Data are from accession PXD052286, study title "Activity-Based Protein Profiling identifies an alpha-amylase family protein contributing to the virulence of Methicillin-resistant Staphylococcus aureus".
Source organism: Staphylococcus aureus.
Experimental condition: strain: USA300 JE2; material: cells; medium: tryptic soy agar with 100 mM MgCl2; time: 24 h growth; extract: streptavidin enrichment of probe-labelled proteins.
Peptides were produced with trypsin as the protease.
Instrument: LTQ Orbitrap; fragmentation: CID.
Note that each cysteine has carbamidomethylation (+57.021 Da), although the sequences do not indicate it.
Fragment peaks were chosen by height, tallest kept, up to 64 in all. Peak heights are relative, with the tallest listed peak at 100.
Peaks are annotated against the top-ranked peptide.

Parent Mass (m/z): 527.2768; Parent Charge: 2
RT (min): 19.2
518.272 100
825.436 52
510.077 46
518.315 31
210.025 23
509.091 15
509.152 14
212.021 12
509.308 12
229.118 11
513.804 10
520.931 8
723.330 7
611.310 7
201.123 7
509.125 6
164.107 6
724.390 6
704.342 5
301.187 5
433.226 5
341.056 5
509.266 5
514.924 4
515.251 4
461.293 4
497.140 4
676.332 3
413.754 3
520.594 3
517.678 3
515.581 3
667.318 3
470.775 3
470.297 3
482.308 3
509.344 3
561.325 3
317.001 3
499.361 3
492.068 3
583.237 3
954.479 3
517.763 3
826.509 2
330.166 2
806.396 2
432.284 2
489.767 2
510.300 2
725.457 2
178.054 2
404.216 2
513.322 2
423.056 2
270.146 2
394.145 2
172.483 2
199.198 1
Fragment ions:
* 432.284 = y4+
* 561.325 = y5+ +E
* 724.390 = y6+ +Y
* 825.436 = y7+ +T
* 954.479 = y8+ +E
* 229.118 = b2+ +VE
* 330.166 = b3+ +T
* 806.396 = b7+
* 404.216 = y7-H2O++
* 201.123 = a2+
* 518.272 = prec-H2O++
Proposed peptides:
* VETYEAITK, very strong
Mods: none
Molecular formula: C47H76N10O17
Mass error: +0.1 ppm
Matched intensity: 38%
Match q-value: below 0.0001
Precursor neutral mass: 1052.539 Da
Order taken from the database: A6-I7, T8-K9